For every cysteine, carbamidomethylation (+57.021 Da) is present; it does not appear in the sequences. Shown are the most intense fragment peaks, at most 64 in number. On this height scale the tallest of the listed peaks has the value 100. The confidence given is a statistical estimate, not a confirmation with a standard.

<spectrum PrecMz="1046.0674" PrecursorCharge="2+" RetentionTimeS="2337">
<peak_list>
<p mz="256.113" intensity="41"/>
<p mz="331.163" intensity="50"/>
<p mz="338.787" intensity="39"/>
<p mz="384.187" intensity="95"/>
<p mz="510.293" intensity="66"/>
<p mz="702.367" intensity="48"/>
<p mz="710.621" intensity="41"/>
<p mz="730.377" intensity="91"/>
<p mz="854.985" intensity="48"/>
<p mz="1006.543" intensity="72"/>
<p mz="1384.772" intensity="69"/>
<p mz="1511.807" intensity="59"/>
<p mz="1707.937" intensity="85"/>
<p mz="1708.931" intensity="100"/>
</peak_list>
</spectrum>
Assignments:
b4: 384.187
y6: 702.367
y14: 1511.807
y16: 1707.937
y16 isotope: 1708.931
Proposed peptides:
  SPQAPVQAAVEVLVQAEQAR - possible
Measured neutral mass: 2090.120 Da

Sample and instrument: The biological source of the sample is Myxococcus xanthus DK 1622. Conditions of this sample: strain: DK1622 background; material: cells. The proteins had been digested by trypsin. The spectra come from Orbitrap Exploris 480, and fragmentation was by HCD.